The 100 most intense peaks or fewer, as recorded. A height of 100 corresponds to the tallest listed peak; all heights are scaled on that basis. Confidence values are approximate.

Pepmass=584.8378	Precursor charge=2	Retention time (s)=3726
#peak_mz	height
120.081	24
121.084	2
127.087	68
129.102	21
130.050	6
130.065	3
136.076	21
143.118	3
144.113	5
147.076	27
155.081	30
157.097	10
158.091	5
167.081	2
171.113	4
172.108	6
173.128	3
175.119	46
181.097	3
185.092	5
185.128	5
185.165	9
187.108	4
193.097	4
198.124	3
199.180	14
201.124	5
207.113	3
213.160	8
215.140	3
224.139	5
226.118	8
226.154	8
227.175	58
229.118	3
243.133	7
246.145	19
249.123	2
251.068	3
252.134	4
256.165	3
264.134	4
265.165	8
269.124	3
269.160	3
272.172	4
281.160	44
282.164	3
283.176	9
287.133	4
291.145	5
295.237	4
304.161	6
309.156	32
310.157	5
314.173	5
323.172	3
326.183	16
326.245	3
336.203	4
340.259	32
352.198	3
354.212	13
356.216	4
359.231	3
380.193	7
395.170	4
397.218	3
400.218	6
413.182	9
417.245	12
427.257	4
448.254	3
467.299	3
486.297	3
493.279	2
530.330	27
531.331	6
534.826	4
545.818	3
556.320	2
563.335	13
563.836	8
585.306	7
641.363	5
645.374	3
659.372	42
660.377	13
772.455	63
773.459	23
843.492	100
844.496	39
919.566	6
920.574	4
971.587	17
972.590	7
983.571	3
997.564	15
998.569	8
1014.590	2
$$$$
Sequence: GPK(carb)ALEILER
Conf.: 85%
Not ruled out: (carb)-GPKALEILER [5%]
Positional isomers that this scan does not fully resolve.
Mods: carbamylation on K3
Monoisotopic mass: 1167.6612 Da
Mass error: -0.1 ppm
Explained intensity: 59%
Cleavages seen: 8 of 9
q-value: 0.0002
Protein's organism: Salpingoeca rosetta
Observed mass: 1167.661 Da
Order not shown by the fragments: G1-P2
Fragment ions for the first candidate:
a2 127.087
b2 155.081
y1-NH3 158.091
y1 175.119
int. AL 185.128
int. IL-CO 199.180
int. LE-CO 215.140
int. IL 227.175
int. LE 243.133
int. PK(carb) 269.160
y2-NH3 287.133
y2 304.161
b3-NH3 309.156
b3-NH3 13C 310.157
int. ALE 314.173
b3 326.183
int. LEI 356.216
b4-NH3 380.193
b4 397.218
y3-NH3 400.218
y3 417.245
int. ALEI 427.257
b5-NH3 493.279
y4 530.330
y4 13C 531.331
y5-H2O 641.363
y5 659.372
y5 13C 660.377
y6 772.455
y6 13C 773.459
y7 843.492
y7 13C 844.496
y8-NH3 997.564
y8-NH3 13C 998.569
y8 1014.590

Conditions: For digestion, trypsin was used.